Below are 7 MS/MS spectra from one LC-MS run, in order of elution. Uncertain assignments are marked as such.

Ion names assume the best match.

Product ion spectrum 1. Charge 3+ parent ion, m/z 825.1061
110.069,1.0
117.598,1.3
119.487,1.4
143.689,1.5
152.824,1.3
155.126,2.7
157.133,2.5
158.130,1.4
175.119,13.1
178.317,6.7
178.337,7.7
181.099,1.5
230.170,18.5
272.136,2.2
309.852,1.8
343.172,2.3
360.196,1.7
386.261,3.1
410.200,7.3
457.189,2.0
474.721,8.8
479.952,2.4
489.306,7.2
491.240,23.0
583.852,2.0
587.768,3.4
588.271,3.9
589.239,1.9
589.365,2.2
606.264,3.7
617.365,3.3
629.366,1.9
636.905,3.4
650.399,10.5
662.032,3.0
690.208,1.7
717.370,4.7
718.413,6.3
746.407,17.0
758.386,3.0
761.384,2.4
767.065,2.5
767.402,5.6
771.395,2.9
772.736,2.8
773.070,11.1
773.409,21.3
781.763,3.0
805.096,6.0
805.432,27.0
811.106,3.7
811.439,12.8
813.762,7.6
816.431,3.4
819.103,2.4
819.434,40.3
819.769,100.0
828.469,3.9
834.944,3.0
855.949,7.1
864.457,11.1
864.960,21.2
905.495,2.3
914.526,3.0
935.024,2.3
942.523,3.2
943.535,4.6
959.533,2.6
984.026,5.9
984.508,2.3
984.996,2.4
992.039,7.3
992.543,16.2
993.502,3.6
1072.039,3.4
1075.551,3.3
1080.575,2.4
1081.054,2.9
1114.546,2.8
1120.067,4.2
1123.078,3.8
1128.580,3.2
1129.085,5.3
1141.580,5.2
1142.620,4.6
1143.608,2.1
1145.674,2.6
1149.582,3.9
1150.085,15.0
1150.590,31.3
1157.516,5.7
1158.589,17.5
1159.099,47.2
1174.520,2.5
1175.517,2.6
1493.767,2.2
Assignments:
175.119 → y1
360.196 → y3
491.240 → y4
606.264 → y5
410.200 → y7++
474.721 → y8++
1174.520 → y10
587.768 → y10++
864.457 → y13++
489.306 → b2
617.365 → b3
746.407 → b4
942.523 → b6
650.399 → b7++
992.039 → b13++
1150.085 → b16++
272.136 → y2-NH3
343.172 → y3-NH3
589.239 → y5-NH3
1157.516 → y10-NH3
855.949 → y13-NH3++
984.508 → y15-NH3++
1141.580 → b16-NH3++
589.365 → a3
718.413 → a4
819.103 → precursor-H2O+++
819.434 → precursor-NH3+++
230.170 → cleaved tag
588.271 → y10++ isotope
819.769 → precursor-NH3+++ isotope
864.960 → y13++ isotope
992.543 → b13++ isotope
1150.590 → b16++ isotope
1175.517 → y10 isotope
Peptide call: MK[+229.1629]QEPVK[+229.1629]PEEGRDMANR
Confidence: very high
Other contenders: none close
Theoretical neutral mass: 2472.2983 Da; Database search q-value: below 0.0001; Protein's organism: Homo sapiens

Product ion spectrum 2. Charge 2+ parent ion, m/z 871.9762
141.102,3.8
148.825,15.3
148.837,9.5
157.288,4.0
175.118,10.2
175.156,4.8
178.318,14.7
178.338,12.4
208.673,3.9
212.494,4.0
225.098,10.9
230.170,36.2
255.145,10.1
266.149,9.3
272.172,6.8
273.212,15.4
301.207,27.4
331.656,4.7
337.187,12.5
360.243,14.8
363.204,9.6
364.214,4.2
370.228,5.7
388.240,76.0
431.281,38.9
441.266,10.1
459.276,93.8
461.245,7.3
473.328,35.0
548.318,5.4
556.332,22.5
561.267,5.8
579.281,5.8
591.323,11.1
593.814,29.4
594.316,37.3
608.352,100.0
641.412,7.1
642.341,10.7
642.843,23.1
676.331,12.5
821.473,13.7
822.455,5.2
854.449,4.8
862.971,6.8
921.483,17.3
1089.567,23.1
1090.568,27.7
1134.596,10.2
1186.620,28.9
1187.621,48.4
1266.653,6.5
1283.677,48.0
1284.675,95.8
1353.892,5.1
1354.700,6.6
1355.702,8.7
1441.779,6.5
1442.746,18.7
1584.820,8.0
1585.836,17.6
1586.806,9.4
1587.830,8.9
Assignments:
175.118 → y1
272.172 → y2
608.352 → y6
921.483 → y9
461.245 → y9++
1089.567 → y11
1186.620 → y12
593.814 → y12++
1283.677 → y13
642.341 → y13++
1354.700 → y14
301.207 → b1
388.240 → b2
459.276 → b3
556.332 → b4
821.473 → b7
1134.596 → b10
255.145 → y2-NH3
591.323 → y6-NH3
1266.653 → y13-NH3
370.228 → b2-H2O
441.266 → b3-H2O
273.212 → a1
360.243 → a2
431.281 → a3
862.971 → precursor-NH3++
266.149 → internal APP
337.187 → internal PPAA
363.204 → internal APPP
579.281 → internal PPAPSE
230.170 → cleaved tag
594.316 → y12++ isotope
642.843 → y13++ isotope
1090.568 → y11 isotope
1187.621 → y12 isotope
1284.675 → y13 isotope
1355.702 → y14 isotope
Peptide call: [+229.1629]-ASAPPPAPSEPPAAPR at M+1
Confidence: very high
Other contenders: none close
Theoretical neutral mass: 1740.9362 Da; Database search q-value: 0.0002; Protein's organism: Homo sapiens

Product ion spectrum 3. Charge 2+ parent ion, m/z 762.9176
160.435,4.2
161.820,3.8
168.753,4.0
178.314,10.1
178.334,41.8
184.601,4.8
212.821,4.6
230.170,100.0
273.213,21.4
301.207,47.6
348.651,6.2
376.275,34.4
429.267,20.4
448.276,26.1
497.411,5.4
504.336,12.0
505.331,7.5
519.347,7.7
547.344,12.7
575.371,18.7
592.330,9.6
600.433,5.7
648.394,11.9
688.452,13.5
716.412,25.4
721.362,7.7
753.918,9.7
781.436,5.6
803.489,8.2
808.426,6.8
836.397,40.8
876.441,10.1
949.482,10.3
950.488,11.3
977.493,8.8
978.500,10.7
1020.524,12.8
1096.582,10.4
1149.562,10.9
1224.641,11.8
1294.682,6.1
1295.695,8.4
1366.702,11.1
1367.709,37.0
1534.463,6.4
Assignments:
376.275 → y1
504.336 → y2
575.371 → y3
688.452 → y4
803.489 → y5
301.207 → b1
429.267 → b2
592.330 → b3
721.362 → b4
836.397 → b5
949.482 → b6
1020.524 → b7
273.213 → a1
753.918 → precursor-NH3++
230.170 → cleaved tag
950.488 → b6 isotope
Peptide call: [+229.1629]-AQYEDIAQK[+229.1629] at M+1
Confidence: high
Other contenders: none close
Theoretical neutral mass: 1522.8397 Da; Protein's organism: Homo sapiens

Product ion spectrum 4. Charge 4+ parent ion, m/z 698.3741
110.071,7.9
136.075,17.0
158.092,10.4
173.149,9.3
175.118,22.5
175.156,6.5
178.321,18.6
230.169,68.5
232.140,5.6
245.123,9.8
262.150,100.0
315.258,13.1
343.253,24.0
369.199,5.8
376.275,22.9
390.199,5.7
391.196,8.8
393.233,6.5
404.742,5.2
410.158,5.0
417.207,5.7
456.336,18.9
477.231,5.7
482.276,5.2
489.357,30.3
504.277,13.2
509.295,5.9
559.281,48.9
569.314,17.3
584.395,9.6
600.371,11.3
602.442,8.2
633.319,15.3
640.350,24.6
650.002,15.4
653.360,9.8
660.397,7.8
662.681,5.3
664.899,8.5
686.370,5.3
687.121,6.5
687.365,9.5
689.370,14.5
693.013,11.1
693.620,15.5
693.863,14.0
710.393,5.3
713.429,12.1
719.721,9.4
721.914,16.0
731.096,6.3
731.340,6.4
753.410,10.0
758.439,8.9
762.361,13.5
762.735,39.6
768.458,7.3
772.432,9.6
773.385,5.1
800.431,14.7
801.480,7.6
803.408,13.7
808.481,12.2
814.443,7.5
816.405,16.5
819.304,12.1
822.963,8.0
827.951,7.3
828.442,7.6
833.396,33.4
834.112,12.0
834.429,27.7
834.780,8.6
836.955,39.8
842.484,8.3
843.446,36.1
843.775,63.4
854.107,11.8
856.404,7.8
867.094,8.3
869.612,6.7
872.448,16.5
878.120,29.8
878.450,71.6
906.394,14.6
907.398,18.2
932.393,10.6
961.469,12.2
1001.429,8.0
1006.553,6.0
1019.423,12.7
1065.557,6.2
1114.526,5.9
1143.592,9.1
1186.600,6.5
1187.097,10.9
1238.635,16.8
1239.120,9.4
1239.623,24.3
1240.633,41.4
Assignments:
175.118 → y1
262.150 → y2
391.196 → y3
504.277 → y4
633.319 → y5
762.361 → y6
833.396 → y7
417.207 → y7++
559.281 → y9++
731.340 → y12++
650.002 → y14+++
693.013 → y15+++
816.405 → y18+++
343.253 → b1
456.336 → b2
584.395 → b3
713.429 → b4
842.484 → b5
600.371 → b6++
664.899 → b7++
721.914 → b8++
772.432 → b9++
836.955 → b10++
719.721 → b14+++
1143.592 → b15++
762.735 → b15+++
800.431 → b16+++
843.446 → b17+++
872.448 → b18+++
158.092 → y1-NH3
245.123 → y2-NH3
827.951 → b10-H2O++
828.442 → b10-NH3++
315.258 → a1
693.620 → precursor-H2O++++
693.863 → precursor-NH3++++
230.169 → cleaved tag
843.775 → b17+++ isotope
Peptide call: [+229.1629]-LIQEEK[+229.1629]ENTEQRAEEIESR at M+1
Confidence: very high
Other contenders: none close
Theoretical neutral mass: 2788.4609 Da; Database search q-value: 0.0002; Protein's organism: Homo sapiens

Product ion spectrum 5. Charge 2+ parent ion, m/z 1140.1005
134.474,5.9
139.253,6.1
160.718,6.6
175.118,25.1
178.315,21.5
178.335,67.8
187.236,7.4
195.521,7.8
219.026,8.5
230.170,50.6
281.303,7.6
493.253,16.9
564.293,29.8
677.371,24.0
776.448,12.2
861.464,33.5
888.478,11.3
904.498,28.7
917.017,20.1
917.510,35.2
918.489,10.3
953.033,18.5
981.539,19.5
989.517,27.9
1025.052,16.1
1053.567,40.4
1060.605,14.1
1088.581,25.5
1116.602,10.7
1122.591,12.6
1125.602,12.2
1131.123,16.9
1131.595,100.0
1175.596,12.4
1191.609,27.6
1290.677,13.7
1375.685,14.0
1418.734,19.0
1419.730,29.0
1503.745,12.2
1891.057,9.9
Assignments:
175.118 → y1
493.253 → y4
564.293 → y5
677.371 → y6
776.448 → y7
904.498 → y8
1191.609 → y11
1290.677 → y12
1418.734 → y14
917.017 → y16++
861.464 → b8
918.489 → b9
989.517 → b10
1088.581 → b11
1375.685 → b14
1503.745 → b15
1131.595 → precursor-NH3++
230.170 → cleaved tag
1419.730 → y14 isotope
Peptide call: SSGSGAGK[+229.1629]GAVSAEQVIAGFNR
Confidence: very high
Other contenders: none close
Theoretical neutral mass: 2278.1869 Da; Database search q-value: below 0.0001; Protein's organism: Homo sapiens

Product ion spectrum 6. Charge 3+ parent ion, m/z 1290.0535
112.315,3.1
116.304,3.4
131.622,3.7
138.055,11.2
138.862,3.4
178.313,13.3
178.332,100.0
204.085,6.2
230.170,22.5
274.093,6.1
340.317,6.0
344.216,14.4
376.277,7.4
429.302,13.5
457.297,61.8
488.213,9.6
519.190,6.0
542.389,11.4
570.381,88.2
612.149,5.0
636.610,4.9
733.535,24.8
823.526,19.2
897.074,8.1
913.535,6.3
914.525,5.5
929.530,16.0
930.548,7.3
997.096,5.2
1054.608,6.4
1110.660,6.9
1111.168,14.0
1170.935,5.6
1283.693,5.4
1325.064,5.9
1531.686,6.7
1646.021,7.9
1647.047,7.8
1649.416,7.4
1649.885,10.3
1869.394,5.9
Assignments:
376.277 → y1
733.535 → y2
823.526 → y8++
997.096 → y11++
1110.660 → y13++
344.216 → b1
457.297 → b2
570.381 → b3
929.530 → b6
429.302 → a2
542.389 → a3
488.213 → internal PFDQ
230.170 → cleaved tag
1111.168 → y13++ isotope
Peptide call: [+229.1629]-NLIPFDQMTIEDLNEAFPETK[+229.1629]LDK[+229.1629]K[+229.1629] at M+2
Confidence: high
Other contenders: none close
Theoretical neutral mass: 3865.1359 Da; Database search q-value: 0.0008; Protein's organism: Homo sapiens

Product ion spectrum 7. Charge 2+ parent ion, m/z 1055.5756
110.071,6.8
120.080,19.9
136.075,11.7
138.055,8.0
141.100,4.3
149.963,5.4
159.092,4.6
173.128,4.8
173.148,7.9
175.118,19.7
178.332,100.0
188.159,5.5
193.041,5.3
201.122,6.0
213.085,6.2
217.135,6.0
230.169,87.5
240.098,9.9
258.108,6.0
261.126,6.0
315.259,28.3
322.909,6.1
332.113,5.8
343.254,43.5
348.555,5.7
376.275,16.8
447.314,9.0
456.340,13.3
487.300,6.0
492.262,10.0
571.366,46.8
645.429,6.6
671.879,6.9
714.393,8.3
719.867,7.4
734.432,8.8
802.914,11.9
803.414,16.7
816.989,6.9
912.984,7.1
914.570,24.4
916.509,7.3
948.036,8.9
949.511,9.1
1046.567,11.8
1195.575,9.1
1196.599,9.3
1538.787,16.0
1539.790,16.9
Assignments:
175.118 → y1
914.570 → y8
1538.787 → y13
343.254 → b1
456.340 → b2
571.366 → b3
734.432 → b4
949.511 → b6
1195.575 → b8
315.259 → a1
1046.567 → precursor-NH3++
136.075 → imm Y
230.169 → cleaved tag
1539.790 → y13 isotope
Peptide call: [+229.1629]-IIDYSQMDELALLSLR at M+1
Confidence: moderate
Other contenders: none close

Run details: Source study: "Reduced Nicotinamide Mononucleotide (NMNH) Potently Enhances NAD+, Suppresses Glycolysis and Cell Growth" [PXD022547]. The sample originates from Homo sapiens. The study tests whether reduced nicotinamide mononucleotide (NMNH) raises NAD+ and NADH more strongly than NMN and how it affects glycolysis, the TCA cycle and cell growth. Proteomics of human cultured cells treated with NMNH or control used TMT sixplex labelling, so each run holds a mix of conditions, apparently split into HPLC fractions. Proteins extracted in 8 M urea, reduced, alkylated, trypsin digested 14 h, TMT sixplex labelled, pooled, desalted, HPLC fractionated; nano-LC-MS/MS on Orbitrap Fusion Lumos in data-dependent acquisition. The protein sample was treated with trypsin for digestion. The mass spectrometer used was Orbitrap Fusion Lumos, with HCD as the fragmentation method.